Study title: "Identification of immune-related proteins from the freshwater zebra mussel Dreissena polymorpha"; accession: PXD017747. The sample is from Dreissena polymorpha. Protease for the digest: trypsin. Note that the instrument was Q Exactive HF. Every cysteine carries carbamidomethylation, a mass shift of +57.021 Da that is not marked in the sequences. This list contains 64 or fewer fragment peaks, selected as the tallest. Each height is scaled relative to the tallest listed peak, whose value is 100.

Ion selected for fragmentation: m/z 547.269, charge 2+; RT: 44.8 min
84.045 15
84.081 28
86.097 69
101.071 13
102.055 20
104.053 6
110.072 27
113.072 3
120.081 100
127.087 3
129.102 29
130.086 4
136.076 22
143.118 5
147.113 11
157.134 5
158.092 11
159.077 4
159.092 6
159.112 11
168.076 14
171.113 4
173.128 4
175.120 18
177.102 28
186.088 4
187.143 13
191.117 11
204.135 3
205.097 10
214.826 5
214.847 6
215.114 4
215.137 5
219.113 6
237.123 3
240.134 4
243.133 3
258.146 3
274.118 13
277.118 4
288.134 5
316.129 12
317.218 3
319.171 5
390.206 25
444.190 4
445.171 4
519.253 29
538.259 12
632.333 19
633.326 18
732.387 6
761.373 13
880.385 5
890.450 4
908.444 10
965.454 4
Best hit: QGFELEASGR (confident)
PTMs: none
Molecular formula: C46H72N14O17
Theoretical neutral mass: 1092.5200 Da
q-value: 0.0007
From protein: protein-tyrosine-phosphatase (DPMN_144860, A0A9D4IWY6)
Protein's organism: Dreissena polymorpha
Fragment ions: 84.045: immonium E-H2O, 86.097: immonium L/I, 101.071: a1+, 102.055: immonium E, 120.081: immonium F, 158.092: a2+, 159.077: int. AS, 168.076: b2-H2O+, 175.120: y1+, 177.102: int. GF-CO, 186.088: b2+, 205.097: int. GF, 215.114: y2-NH3+, 215.137: int. EL-CO, 243.133: int. EL, 277.118: int. FE, 316.129: b3-NH3+, 319.171: y3+, 390.206: y4+, 444.190: b4-H2O+, 445.171: b4-NH3+, 519.253: y5+, 538.259: precursor-H2O++, 632.333: y6+, 761.373: y7+, 890.450: y8-H2O+, 908.444: y8+, 965.454: y9+